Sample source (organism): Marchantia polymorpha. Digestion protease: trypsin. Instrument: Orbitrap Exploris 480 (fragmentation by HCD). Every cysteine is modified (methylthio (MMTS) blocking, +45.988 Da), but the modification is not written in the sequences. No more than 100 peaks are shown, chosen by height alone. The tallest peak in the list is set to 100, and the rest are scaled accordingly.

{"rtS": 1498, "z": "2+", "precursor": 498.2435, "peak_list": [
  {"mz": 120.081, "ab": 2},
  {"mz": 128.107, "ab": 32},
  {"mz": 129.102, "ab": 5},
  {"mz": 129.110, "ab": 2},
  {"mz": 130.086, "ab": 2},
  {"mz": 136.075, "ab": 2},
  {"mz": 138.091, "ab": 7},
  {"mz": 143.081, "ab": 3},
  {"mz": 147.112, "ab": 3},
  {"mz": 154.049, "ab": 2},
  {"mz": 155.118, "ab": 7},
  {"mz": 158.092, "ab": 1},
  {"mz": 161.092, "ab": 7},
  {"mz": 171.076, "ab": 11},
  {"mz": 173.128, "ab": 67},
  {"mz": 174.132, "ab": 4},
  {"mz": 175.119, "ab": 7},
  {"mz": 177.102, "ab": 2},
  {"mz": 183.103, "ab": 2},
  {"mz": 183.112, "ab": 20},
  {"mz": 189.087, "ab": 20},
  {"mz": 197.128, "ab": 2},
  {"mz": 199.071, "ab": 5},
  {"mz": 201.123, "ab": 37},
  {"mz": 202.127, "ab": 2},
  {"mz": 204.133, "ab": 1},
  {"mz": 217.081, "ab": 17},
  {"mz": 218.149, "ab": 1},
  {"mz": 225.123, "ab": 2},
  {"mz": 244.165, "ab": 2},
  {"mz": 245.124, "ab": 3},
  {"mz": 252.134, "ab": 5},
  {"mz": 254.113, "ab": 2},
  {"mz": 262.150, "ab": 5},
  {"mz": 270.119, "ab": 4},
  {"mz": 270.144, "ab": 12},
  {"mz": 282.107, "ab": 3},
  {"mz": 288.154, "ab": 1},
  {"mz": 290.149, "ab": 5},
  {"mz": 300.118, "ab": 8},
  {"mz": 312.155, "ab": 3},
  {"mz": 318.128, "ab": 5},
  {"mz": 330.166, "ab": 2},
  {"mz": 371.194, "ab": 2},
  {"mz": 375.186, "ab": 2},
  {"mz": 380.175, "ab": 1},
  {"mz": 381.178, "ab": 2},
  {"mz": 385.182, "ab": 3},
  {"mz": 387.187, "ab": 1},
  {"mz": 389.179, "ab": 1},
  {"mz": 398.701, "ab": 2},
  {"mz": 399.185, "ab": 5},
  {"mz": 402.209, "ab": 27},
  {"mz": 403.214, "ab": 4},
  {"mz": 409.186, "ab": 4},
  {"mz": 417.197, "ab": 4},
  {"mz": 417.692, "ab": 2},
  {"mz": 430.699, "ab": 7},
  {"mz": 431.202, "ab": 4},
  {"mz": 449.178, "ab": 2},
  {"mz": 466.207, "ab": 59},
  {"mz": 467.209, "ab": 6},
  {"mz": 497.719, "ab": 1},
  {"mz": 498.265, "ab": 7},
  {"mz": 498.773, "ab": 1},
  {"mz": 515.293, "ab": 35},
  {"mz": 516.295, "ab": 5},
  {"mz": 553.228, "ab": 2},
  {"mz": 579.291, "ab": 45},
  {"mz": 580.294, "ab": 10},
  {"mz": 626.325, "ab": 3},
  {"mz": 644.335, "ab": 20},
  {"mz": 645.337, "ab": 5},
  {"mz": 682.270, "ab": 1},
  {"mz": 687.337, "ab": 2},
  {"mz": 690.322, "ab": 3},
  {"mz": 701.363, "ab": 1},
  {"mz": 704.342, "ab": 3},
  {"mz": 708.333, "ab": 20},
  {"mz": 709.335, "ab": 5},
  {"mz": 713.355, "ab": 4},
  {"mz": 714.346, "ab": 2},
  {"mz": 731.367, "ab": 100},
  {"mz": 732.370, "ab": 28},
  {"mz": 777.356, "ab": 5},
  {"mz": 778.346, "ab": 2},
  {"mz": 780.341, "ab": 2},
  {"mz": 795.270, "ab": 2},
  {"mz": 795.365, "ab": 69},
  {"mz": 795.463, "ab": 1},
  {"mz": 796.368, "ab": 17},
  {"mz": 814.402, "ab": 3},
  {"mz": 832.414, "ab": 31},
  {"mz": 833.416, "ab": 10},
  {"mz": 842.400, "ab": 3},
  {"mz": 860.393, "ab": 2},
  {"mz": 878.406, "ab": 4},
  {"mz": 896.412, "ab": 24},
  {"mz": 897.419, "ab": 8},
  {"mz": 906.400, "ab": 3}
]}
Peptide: VTSEIGM[+15.9949]SR (almost certain, 99%)
Chemical formula: C39H70N12O16S
Calculated monoisotopic mass: 994.4753 Da
Precursor mass error: -2.9 ppm
Share of listed intensity explained: 83%
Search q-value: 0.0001
Organism: Marchantia polymorpha
Neutral mass: 994.472 Da
Order not fixed by the main ion series: none
Fragment annotation:
731.367	y7-CH4SO
795.365	y7
173.128	a2
466.207	y4
579.291	y5
201.123	b2
515.293	y5-CH4SO
832.414	y8-CH4SO
732.370	y7-CH4SO 13C
402.209	y4-CH4SO
896.412	y8
708.333	y6
183.112	b2-H2O
644.335	y6-CH4SO
189.087	internal TS
796.368	y7 13C
217.081	internal SE
270.144	b3-H2O
171.076	internal TS-H2O
833.416	y8-CH4SO 13C
580.294	y5 13C
300.118	internal TSE-H2O
897.419	y8 13C
175.119	y1
161.092	internal TS-CO
467.209	y4 13C
262.150	y2
516.295	y5-CH4SO 13C
399.185	b4-H2O
199.071	internal SE-H2O
709.335	y6 13C
318.128	internal TSE
777.356	y7-H2O
290.149	y5^2+
645.337	y6-CH4SO 13C
174.132	a2 13C
403.214	y4-CH4SO 13C
409.186	y3
417.197	b4
878.406	y8-H2O
245.124	y2-NH3
690.322	y6-H2O
312.155	internal SEI-H2O
202.127	b2 13C
778.346	y7-NH3
449.178	y4-NH3
330.166	internal SEI
288.154	b3
389.179	y7-H2O^2+
158.092	y1-NH3
387.187	internal SEIG